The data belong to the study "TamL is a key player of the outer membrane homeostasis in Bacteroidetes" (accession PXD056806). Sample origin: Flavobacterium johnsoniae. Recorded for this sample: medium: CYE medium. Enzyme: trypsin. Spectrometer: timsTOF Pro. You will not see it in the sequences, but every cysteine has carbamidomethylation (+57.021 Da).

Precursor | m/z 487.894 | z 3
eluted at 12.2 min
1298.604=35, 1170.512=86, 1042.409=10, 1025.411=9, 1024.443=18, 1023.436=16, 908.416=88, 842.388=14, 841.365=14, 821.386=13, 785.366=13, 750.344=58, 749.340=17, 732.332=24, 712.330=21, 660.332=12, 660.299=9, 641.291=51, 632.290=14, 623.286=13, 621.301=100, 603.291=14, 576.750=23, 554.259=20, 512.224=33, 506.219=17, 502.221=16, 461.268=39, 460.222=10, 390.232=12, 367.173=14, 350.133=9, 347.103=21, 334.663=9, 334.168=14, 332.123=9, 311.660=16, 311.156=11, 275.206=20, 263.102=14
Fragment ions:
- y2 +KK, 275.21
- y3 +D, 390.23
- y4 +A, 461.27
- y5 +C, 621.30
- y5^2, 311.16
- y6 +E, 750.34
- y7 +A, 821.39
- y8 +S, 908.42
- y9 +D, 1023.44
- y9^2, 512.22
- y10 +F, 1170.51
- y11 +K, 1298.60
- b4, 554.26
- b5 +S, 641.29
- b6 +A, 712.33
- b7 +E, 841.37
- y5-H2O, 603.29
- y6-H2O, 732.33
- y10-H2O^2, 576.75
- b5-H2O, 623.29
- FD internal, 263.10
- FDS-H2O internal, 332.12
- CAD internal, 347.10
- FDS internal, 350.13
- y9 iso1, 1024.44
Matches:
1. YKFDSAECADKK, very high, 99%
PTMs: only the fixed ones
Explained intensity: 80%
Backbone bonds with an ion: 10 of 11
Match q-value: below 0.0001
Source protein: Lipoprotein (SAMN05444388_10516, A0A1M7BZZ2)
Precursor neutral mass: 1460.660 Da